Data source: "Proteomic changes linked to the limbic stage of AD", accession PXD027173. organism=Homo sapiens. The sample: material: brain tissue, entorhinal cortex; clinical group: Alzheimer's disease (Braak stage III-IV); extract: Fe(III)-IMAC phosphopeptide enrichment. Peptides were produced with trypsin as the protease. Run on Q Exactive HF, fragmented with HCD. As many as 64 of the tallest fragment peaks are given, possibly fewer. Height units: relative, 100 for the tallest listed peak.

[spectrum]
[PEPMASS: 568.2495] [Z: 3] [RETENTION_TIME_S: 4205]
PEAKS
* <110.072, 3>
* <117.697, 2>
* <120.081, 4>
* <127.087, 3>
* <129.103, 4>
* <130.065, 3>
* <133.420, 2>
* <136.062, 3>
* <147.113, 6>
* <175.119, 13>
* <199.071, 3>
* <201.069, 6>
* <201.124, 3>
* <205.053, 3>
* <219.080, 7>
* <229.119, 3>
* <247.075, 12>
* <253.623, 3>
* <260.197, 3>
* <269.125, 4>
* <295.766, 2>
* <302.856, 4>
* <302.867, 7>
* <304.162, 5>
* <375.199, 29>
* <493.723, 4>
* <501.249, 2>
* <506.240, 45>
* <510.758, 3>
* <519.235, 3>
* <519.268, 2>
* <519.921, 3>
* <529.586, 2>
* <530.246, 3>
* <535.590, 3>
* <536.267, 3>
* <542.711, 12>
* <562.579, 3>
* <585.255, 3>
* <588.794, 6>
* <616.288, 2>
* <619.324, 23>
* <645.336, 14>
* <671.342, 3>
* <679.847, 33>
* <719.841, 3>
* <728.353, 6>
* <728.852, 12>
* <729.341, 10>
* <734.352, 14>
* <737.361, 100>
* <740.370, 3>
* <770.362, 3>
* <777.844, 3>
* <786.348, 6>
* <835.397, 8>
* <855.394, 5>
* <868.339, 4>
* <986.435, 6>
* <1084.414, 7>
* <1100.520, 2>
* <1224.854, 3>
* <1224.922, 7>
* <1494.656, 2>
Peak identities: 737.361: y13-H3PO4(2+), 506.240: y4, 679.847: y12-H3PO4(2+), 375.199: y3, 619.324: y5, 645.336: y11(2+), 734.352: y6, 175.119: y1, 542.711: b9(2+), 247.075: b2, 835.397: y7, 1084.414: b9, 219.080: a2, 588.794: y10(2+), 986.435: b9-H3PO4, 786.348: y13(2+), 304.162: y2, 493.723: b9-H3PO4(2+), 868.339: b7, 253.623: y4(2+), 770.362: b7-H3PO4, 229.119: DL internal, 535.590: parent-H3PO4(3+), 201.124: DL-CO internal
Top hit: MDS[Phospho]LRGQTDLMAER
Confidence: 99%
Other contenders: none found
Modifications: phosphorylation on S3
Calculated mass: 1701.7216 Da
Taxon: Homo sapiens
Precursor neutral mass: 1701.727 Da
Order not shown by the fragments: R5-Q7